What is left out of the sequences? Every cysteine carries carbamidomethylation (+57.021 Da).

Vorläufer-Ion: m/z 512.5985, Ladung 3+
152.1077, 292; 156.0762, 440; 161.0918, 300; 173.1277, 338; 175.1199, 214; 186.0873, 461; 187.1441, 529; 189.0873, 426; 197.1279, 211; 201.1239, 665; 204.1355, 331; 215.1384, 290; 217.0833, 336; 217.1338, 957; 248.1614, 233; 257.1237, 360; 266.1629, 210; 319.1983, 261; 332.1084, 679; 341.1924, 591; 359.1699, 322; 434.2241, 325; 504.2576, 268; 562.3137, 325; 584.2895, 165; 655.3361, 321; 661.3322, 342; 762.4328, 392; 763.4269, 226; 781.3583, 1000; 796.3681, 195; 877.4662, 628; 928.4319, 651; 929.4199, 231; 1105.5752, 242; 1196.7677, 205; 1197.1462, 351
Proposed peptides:
  LTSEDLDSIKDATK (0.99)
Modifications: none
Calculated monoisotopic mass: 1534.7726 Da
Intensity explained: 31%
Order not fixed by the main ion series: L1-T2, S3-E4, D5-L6, S8-I9, T13-K14
Identified fragments: 332.11 (internal SED); 877.47 (y8); 187.14 (a2); 762.43 (y7); 661.33 (y12^2+); 562.31 (y5); 434.22 (y4); 215.14 (b2); 319.20 (y3); 1105.58 (y10); 248.16 (y2); 197.13 (b2-H2O)

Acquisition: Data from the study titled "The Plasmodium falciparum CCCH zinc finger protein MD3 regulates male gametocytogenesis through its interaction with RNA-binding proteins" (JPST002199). Sample details: organism: Plasmodium falciparum. Digestion enzyme: trypsin. Acquired with HCD fragmentation.